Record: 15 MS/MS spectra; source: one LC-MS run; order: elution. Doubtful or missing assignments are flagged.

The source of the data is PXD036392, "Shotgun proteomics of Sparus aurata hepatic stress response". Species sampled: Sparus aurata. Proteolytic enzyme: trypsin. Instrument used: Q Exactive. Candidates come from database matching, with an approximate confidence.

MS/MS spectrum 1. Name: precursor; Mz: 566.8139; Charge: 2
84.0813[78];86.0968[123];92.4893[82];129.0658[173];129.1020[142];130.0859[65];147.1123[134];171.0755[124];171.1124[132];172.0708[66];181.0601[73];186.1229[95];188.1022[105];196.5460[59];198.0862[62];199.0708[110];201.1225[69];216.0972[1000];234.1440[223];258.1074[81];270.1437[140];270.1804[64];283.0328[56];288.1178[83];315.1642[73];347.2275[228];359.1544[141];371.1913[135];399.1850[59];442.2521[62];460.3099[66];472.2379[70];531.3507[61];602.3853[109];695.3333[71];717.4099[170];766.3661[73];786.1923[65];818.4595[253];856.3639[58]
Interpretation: TNVTDAAILSK
Probability correct: 99%
Could also be: none close
Modifications: none
Formula: C48H85N13O18
Monoisotopic mass: 1131.6136 Da
Bonds covered: 9 of 10
Order taken from the database: T1-N2
Fragment annotation:
147.11	y1+
234.14	y2+
347.23	y3+
460.31	y4+
531.35	y5+
602.39	y6+
717.41	y7+
818.46	y8+
216.10	b2+
315.16	b3+
129.10	y1-H2O+
130.09	y1-NH3+
198.09	b2-H2O+
199.07	b2-NH3+
399.19	b4-NH3+
188.10	a2+
201.12	internal-VT
258.11	internal-DAA
288.12	internal-TDA
359.15	internal-TDAA
371.19	internal-DAAI
84.08	imm K-NH3
86.10	imm L/I

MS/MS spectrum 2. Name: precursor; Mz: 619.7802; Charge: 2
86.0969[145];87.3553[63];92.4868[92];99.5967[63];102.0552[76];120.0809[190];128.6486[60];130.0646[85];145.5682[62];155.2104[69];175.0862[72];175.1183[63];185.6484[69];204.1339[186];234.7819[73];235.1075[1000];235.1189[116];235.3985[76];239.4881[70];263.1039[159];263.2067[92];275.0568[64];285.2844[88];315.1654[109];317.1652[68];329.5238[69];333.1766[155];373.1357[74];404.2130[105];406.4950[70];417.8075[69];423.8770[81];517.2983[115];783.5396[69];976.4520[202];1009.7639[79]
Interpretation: DFSDEQLAEGK
Probability correct: 99%
Could also be: none close
Modifications: none
Formula: C52H79N13O22
Monoisotopic mass: 1237.5463 Da
Bonds covered: 5 of 10
Order taken from the database: D1-F2, S3-Q6, G10-K11
Fragment annotation:
204.13	y2+
333.18	y3+
404.21	y4+
517.30	y5+
976.45	y9+
263.10	b2+
315.17	y3-H2O+
235.11	a2+
373.14	internal-DEQ
86.10	imm L/I
102.06	imm E
120.08	imm F

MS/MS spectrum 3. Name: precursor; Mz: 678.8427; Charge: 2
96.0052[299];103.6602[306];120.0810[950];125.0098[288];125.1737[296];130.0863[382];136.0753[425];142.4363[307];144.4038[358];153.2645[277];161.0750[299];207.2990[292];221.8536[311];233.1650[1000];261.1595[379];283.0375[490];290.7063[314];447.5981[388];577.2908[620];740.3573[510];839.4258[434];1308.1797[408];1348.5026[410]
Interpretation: FLEQVYGQSASK
Probability correct: 90%
Could also be: none close
Modifications: none
Formula: C61H93N15O20
Monoisotopic mass: 1355.6721 Da
Bonds covered: 4 of 11
Order taken from the database: F1-L2, E3-Q4, G7-K12
Fragment annotation:
577.29	y6+
740.36	y7+
839.43	y8+
261.16	b2+
130.09	y1-NH3+
233.17	a2+
120.08	imm F
136.08	imm Y

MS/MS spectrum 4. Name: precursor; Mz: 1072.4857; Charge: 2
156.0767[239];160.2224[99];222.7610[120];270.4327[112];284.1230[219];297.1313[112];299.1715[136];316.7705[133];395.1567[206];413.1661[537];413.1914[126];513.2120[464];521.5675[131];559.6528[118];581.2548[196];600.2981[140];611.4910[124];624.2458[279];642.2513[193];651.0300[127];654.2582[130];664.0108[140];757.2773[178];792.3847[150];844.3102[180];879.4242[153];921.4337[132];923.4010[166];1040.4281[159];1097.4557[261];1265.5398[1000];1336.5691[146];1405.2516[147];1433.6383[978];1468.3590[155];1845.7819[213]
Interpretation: VAQPADEPAPAGPVSDEPMEH
Probability correct: 99%
Could also be: none close
Modifications: none
Formula: C91H138N24O34S
Monoisotopic mass: 2142.9528 Da
Bonds covered: 11 of 20
Order taken from the database: V1-Q3, P4-E7, P10-A11, P13-V14, P18-E20
Fragment annotation:
156.08	y1+
513.21	y4+
642.25	y5+
757.28	y6+
844.31	y7+
1040.43	y9+
1097.46	y10+
1265.54	y12+
1336.57	y13+
1433.64	y14+
1845.78	y18+
923.40	y18++
299.17	b3+
879.42	b9+
624.25	y5-H2O+
284.12	internal-PAD
413.17	internal-PADE
581.25	internal-PADEPA

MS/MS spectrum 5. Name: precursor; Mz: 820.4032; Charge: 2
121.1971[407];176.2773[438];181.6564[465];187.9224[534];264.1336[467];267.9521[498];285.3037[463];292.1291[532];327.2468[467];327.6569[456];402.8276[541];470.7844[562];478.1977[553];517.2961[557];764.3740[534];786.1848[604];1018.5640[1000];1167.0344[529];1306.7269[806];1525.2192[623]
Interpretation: QYNSEPIQVM(ox)SISK
Probability correct: 60%
Could also be: none close
Fragment annotation:
1018.56	y9+
292.13	b2+
517.30	y5-CH4SO+
264.13	a2+

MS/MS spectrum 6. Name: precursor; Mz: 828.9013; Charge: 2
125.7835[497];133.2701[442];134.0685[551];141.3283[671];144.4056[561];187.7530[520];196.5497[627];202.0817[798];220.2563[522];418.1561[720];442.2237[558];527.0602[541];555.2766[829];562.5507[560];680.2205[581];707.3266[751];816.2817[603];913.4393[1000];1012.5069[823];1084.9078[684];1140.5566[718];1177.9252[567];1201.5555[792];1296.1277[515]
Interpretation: SNTDVQVQMVSYSAK
Probability correct: 90%
Could also be: none close
Modifications: none
Formula: C69H113N19O26S
Monoisotopic mass: 1655.7825 Da
Bonds covered: 6 of 14
Order taken from the database: S1-N2, T3-D4, Q8-V10, S11-K15
Fragment annotation:
555.28	y5+
913.44	y8+
1012.51	y9+
1140.56	y10+
202.08	b2+
418.16	b4+

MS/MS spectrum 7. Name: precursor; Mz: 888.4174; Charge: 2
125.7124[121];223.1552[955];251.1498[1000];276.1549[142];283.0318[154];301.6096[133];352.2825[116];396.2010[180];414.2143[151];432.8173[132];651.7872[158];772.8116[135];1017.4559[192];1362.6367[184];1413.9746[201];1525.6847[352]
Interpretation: HLYAEQQLQEMEEK
Probability correct: 60%
Could also be: none close
Fragment annotation:
276.15	y2+
1362.64	y11+
1525.68	y12+
251.15	b2+
414.21	b3+
1017.46	y8-NH3+
396.20	b3-H2O+
223.16	a2+

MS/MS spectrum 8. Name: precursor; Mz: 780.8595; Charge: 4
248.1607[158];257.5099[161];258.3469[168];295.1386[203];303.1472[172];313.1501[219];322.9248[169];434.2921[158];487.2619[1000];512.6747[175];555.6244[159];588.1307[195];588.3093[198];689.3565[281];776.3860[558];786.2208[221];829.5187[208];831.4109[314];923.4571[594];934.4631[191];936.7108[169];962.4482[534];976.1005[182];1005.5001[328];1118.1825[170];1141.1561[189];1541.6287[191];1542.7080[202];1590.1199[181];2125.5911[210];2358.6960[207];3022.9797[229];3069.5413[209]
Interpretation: VAIHDSAHMPQDYSTTPGGTMFSTTPGGTR
Probability correct: 60%
Could also be: none close
Fragment annotation:
487.26	y5+
588.31	y6+
689.36	y7+
776.39	y8+
923.46	y9+
831.41	b8+
962.45	b9+
313.15	internal-TPGG

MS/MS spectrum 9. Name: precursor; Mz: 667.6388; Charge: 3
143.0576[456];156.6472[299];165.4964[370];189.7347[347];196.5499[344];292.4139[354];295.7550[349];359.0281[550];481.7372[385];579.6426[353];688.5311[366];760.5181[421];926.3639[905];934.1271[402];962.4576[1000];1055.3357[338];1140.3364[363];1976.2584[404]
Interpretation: SHWQEEELPYQYTYK
Probability correct: 60%
Could also be: none close
Fragment annotation:
962.46	y7+
481.74	y7++
926.36	b7+

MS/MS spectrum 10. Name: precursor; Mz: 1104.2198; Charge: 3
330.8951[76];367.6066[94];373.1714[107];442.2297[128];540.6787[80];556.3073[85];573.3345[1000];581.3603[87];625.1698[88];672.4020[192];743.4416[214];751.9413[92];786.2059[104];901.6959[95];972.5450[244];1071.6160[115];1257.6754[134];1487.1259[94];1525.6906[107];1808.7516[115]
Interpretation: STTTPTPPQASTADVSPAQTNGEVTQAVPTVTR
Probability correct: 60%
Could also be: none close
Fragment annotation:
573.33	y5+
672.40	y6+
743.44	y7+
972.55	y9+
1071.62	y10+
1257.68	y12+
556.31	y5-NH3+
373.17	b4-H2O+
1525.69	b16-NH3+

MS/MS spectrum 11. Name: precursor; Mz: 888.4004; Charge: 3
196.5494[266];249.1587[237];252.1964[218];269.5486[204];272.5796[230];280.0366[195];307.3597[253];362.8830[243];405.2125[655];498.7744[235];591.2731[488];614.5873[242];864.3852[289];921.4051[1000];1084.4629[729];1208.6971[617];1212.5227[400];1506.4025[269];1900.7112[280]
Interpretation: YDSHPGYVVANTFQYGSWGTEER
Probability correct: 60%
Could also be: none close
Fragment annotation:
591.27	y5+
864.39	y7+
921.41	y8+
1084.46	y9+
1212.52	y10+

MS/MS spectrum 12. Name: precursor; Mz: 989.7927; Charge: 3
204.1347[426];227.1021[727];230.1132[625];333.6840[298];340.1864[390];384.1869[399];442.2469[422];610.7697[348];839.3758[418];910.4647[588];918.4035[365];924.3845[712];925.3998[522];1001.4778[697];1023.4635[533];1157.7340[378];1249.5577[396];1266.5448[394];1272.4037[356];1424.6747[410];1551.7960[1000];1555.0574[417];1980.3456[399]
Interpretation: NNFHPTQPSPEPELINEVFDDDIDGK
Probability correct: 60%
Could also be: none close
Fragment annotation:
204.13	y2+
924.38	y8+
1266.54	y11+
839.38	b7+
1023.46	b9+
1249.56	b11+
340.19	internal-PEL

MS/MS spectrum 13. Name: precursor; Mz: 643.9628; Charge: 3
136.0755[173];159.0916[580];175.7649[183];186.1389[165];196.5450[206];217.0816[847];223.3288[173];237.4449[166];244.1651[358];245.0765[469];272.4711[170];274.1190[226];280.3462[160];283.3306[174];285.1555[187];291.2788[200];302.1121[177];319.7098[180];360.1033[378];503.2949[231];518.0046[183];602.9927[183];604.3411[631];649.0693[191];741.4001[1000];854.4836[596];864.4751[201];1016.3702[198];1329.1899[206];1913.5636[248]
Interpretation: DEDWDMGNIIHTLTNR
Probability correct: 90%
Could also be: none close
Modifications: none
Formula: C81H124N24O29S
Monoisotopic mass: 1928.8687 Da
Bonds covered: 6 of 15
Order taken from the database: D1-E2, W4-I9, L13-R16
Fragment annotation:
503.29	y4+
604.34	y5+
741.40	y6+
854.48	y7+
245.08	b2+
360.10	b3+
217.08	a2+
274.12	internal-DW-CO
285.16	internal-GNI
302.11	internal-DW
159.09	imm W

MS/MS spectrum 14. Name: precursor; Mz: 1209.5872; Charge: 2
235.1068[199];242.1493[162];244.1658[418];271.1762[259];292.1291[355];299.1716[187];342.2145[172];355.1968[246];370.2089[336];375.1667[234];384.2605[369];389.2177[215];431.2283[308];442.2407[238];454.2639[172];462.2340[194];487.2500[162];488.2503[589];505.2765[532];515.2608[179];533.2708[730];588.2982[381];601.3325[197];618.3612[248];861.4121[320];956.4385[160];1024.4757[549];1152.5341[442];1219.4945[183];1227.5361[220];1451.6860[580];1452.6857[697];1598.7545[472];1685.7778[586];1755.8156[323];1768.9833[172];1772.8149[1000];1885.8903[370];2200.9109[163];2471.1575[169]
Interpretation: AYGAGLLSSFGELQYC(cam)LTDQPK
Probability correct: 99%
Could also be: none close
Modifications: carbamidomethylation on C16
Formula: C108H164N26O35S
Monoisotopic mass: 2417.1573 Da
Bonds covered: 13 of 21
Order taken from the database: A1-Y2, A4-L6, G11-L13, C16-L17, D19-Q20, P21-K22
Fragment annotation:
244.17	y2+
487.25	y4+
588.30	y5+
861.41	y7+
1024.48	y8+
1152.53	y9+
1451.69	y12+
1598.75	y13+
1685.78	y14+
1772.81	y15+
1885.89	y16+
235.11	b2+
292.13	b3+
533.27	b6+
355.20	y3-NH3+
515.26	b6-H2O+
505.28	a6+
242.15	internal-LQ
299.17	internal-GAGL
375.17	internal-C(cam)LT
1452.69	y12+ isotope

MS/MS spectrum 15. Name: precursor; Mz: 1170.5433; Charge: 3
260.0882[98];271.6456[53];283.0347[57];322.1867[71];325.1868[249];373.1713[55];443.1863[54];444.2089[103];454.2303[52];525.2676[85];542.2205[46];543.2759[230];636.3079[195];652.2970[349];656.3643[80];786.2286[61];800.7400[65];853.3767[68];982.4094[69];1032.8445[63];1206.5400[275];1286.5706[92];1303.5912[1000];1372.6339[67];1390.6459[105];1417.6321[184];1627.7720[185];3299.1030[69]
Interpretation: SGDLAVIQQGEEYVMDFPLNPPTEQDANEFR
Probability correct: 90%
Could also be: none close
Modifications: none
Formula: C153H229N39O54S
Monoisotopic mass: 3508.6093 Da
Bonds covered: 12 of 30
Order taken from the database: S1-D3, Q8-Y13, V14-F17, P18-L19, P22-D26, A27-E29, F30-R31
Fragment annotation:
322.19	y2+
636.31	y5+
1206.54	y10+
1303.59	y11+
652.30	y11++
1417.63	y12+
1627.77	y14+
260.09	b3+
373.17	b4+
444.21	b5+
543.28	b6+
656.36	b7+
1390.65	b13+
1286.57	y11-NH3+
525.27	b6-H2O+
1372.63	b13-H2O+
325.19	internal-PLN
443.19	internal-QQGE